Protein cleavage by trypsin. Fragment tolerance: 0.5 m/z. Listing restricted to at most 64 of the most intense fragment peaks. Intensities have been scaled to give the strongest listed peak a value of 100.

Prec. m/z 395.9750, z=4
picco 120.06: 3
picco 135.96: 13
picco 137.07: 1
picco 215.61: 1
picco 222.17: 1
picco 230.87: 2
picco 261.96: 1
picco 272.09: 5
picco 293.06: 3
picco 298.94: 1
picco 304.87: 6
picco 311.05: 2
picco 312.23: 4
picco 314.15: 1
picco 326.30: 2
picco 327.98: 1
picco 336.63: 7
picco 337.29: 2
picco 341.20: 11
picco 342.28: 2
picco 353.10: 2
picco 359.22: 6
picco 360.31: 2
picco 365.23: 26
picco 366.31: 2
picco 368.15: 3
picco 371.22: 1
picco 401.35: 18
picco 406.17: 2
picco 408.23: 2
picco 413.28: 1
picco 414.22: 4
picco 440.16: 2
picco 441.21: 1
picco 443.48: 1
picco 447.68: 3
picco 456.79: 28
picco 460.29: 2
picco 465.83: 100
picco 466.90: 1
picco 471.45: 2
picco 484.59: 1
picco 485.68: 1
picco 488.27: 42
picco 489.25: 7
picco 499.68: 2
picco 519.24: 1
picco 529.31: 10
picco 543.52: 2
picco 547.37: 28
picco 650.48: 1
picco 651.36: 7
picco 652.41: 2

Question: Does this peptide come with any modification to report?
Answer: Nope.

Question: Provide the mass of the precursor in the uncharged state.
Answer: 1579.871 Da, which is the difference m/z − 1.00728 multiplied by 4.

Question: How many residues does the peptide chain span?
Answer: Length: 12 residues.

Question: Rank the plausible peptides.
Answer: {"KVLFYEEELVRR": "firm, 99%"}

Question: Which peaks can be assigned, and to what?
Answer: 120.06 = imm. F | 135.96 = imm. Y | 341.20 = b3 | 365.23 = y8^3+ | 401.35 = y6^2+ | 456.79 = y7-H2O^2+ | 465.83 = y7^2+ | 488.27 = b4 | 489.25 = b4 13C | 543.52 = y4 | 547.37 = y8^2+ | 651.36 = b5 | 652.41 = b5 13C

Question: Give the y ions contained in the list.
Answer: y4, y6, y7 and y8.